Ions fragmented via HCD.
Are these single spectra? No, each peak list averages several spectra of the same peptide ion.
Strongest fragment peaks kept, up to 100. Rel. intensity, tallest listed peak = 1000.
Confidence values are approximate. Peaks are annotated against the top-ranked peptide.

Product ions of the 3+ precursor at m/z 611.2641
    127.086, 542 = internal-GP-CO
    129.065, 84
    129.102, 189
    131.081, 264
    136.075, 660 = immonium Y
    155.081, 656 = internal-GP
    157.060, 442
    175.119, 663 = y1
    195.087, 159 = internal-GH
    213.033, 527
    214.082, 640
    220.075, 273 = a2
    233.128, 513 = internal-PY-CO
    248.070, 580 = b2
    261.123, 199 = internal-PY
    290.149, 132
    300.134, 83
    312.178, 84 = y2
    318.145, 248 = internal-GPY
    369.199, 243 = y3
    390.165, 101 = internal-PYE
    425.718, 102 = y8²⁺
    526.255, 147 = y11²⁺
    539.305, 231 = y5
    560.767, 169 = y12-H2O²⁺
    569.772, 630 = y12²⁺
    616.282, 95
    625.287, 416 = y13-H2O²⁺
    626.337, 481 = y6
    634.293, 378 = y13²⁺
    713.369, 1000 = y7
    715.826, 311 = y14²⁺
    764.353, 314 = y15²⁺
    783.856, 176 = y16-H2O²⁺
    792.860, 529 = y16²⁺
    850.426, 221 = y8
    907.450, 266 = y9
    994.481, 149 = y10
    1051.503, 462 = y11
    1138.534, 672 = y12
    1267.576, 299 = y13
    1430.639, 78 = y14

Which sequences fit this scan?
SC[Carbamidomethyl]GPYESGSGHSSGLGHR (confidence 99%)

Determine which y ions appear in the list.
y1, y2, y3, y5, y6, y7, y8, y9, y10, y11, y12, y13, y14, y15 and y16.